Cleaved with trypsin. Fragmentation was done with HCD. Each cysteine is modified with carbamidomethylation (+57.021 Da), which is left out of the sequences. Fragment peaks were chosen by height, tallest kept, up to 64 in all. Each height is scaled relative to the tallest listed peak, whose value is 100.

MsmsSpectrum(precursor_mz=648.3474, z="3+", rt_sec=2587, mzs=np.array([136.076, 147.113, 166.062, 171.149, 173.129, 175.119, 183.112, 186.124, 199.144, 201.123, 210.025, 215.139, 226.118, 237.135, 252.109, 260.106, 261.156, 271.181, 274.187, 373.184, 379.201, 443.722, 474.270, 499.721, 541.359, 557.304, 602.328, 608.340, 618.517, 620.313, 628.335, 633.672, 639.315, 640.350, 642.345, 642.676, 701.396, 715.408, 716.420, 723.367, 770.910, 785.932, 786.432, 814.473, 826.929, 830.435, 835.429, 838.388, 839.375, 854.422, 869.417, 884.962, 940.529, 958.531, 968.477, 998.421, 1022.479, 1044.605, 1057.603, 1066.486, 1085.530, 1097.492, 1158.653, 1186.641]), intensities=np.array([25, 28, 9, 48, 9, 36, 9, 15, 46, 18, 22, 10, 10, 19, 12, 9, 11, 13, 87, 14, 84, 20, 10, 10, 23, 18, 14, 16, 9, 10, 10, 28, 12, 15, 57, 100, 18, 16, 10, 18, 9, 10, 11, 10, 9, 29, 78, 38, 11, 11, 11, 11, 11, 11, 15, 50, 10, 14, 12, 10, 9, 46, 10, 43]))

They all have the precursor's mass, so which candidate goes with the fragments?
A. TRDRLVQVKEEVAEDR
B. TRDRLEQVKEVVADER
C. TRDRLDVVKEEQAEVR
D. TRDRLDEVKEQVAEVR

Option D.

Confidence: 0.98
Ions assigned: 175.119 (y1) | 274.187 (y2) | 474.270 (y4) | 701.396 (y6) | 830.435 (y7) | 958.531 (y8) | 1057.603 (y9) | 1186.641 (y10) | 785.932 (y13^2) | 373.184 (b3) | 379.201 (b6^2) | 443.722 (b7^2) | 557.304 (b9^2) | 770.910 (b13^2) | 835.429 (b14^2) | 884.962 (b15^2) | 940.529 (y8-H2O) | 869.417 (b7-NH3) | 968.477 (b8-NH3) | 642.345 (prec-H2O^3) | 642.676 (prec-NH3^3) | 786.432 (y13^2+i)